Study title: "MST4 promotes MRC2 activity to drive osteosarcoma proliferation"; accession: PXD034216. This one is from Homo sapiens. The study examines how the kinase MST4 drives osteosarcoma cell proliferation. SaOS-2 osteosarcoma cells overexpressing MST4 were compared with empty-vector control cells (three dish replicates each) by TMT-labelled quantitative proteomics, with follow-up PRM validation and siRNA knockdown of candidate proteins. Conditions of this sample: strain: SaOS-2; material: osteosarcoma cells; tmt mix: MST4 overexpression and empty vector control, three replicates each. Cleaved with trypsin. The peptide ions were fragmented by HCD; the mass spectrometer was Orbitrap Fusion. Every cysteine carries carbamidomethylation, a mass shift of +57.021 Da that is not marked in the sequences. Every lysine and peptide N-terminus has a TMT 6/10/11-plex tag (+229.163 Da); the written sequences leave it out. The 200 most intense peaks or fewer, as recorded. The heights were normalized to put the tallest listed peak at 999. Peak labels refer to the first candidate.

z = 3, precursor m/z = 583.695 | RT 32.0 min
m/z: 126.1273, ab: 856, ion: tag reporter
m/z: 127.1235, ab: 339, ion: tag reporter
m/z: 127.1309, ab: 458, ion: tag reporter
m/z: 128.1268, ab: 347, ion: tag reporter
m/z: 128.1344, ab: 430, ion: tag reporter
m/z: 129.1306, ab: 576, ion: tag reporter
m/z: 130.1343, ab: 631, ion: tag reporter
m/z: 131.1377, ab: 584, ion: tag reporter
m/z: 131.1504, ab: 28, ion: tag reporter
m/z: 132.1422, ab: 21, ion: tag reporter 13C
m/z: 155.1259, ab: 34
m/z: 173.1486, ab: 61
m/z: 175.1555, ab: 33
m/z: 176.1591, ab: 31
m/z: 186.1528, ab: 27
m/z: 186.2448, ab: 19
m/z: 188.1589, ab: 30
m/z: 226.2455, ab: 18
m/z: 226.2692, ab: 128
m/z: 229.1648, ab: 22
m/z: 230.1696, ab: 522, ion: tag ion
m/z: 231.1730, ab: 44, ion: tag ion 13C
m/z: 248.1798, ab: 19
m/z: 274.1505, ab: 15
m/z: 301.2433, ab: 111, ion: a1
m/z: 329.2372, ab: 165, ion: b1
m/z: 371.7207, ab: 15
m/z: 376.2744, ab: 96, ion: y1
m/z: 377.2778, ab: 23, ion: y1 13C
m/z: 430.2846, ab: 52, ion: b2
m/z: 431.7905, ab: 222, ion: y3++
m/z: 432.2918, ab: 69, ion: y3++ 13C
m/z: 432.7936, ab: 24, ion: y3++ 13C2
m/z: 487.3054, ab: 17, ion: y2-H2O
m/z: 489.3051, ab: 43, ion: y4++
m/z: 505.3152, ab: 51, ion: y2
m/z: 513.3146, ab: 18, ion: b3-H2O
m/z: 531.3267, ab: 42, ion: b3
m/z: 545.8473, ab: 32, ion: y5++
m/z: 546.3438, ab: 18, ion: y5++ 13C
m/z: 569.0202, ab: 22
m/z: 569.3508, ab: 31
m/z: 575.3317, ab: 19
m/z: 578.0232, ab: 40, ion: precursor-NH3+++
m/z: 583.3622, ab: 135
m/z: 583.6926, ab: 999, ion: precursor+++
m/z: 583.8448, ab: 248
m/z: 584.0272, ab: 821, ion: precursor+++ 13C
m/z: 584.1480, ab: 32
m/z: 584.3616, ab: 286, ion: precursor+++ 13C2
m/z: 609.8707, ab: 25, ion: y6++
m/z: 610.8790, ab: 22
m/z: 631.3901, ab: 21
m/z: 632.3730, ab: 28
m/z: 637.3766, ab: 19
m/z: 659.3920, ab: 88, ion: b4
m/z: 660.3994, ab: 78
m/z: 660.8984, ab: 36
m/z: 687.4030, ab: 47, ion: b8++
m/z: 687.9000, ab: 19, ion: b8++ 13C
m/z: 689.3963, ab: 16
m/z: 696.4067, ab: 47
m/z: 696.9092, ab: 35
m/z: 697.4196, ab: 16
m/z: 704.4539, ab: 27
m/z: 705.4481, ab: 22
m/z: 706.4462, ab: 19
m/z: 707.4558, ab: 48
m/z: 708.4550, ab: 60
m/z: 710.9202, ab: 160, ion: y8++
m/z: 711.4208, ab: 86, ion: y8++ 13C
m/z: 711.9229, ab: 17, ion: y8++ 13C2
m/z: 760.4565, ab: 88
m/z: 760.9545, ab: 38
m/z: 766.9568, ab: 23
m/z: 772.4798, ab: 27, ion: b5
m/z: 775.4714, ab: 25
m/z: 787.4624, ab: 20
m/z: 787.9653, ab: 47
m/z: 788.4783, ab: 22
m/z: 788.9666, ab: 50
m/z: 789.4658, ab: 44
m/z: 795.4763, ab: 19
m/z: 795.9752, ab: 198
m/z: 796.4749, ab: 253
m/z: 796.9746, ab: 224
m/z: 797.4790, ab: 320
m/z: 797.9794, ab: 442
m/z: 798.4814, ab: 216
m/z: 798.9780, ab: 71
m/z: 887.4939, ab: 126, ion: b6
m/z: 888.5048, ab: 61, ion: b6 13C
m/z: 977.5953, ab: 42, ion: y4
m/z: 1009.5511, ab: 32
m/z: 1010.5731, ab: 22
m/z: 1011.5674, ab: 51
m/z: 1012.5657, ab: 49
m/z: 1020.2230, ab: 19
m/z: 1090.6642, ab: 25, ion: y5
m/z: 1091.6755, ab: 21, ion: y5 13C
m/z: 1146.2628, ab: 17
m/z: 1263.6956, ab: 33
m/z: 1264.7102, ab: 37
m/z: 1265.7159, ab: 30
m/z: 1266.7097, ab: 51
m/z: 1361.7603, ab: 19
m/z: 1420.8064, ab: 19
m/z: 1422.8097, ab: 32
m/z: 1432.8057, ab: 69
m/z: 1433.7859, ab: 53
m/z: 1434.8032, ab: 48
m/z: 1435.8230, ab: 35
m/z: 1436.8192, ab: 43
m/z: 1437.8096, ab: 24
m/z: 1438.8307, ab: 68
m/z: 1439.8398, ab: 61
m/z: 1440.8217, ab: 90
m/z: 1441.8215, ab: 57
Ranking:
* VTTQIDKEK 99%
Modified residues: only the fixed ones
Formula: C69[13C]12H140N15[15N]3O23
Calculated mass: 1748.0652 Da
Share of listed intensity explained: 66%
Neutral mass: 1748.063 Da
Order not fixed by the main ion series: none